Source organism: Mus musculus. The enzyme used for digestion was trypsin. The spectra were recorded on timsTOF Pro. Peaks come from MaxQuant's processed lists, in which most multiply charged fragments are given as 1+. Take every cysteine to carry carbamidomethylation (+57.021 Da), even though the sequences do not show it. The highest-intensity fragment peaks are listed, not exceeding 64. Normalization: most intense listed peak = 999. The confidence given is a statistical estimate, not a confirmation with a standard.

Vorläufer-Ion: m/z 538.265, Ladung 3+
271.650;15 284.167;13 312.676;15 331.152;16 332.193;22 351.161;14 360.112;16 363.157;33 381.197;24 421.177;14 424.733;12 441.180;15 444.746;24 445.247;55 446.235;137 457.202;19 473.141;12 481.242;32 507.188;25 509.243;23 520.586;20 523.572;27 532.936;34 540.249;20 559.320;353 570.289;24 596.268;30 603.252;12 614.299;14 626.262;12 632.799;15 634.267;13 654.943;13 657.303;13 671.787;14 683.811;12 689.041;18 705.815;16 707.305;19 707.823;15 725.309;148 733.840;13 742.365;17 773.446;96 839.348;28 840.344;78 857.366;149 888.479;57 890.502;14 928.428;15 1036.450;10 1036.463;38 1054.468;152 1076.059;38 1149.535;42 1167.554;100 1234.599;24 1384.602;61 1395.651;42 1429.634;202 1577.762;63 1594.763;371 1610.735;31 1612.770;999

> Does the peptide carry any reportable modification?
Yes, it carries hydroxyisobutyrylation on K8.

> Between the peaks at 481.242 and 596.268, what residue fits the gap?
The distance between the peaks is 115.026, which fits the residue mass of aspartate (D), 115.027.

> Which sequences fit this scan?
- EHLTDEDK[+86.0368]LNNAK (90%)

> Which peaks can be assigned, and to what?
332.193 y(3) +NAK, 446.235 y(4) +N, 559.320 y(5) +L, 773.446 y(6) +K[+86.0368], 888.479 y(7) +D, 444.746 y(7)^2, 742.365 y(12)^2, 481.242 b(4), 596.268 b(5) +D, 725.309 b(6) +E, 363.157 b(6)^2, 840.344 b(7) +D, 1054.468 b(8) +K[+86.0368], 1167.554 b(9) +L, 1395.651 b(11) +NN, 733.840 b(12)^2 +A, 271.650 y(5)-NH3^2, 707.305 b(6)-H2O, 1036.463 b(8)-H2O, 1149.535 b(9)-H2O, 632.799 b(10)-NH3^2

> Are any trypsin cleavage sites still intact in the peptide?
Missed sites: 0.

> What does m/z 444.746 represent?
For m/z 444.746, the assignment is y(7)^2: the last 7 residues (DKLNNAK), charge 2+.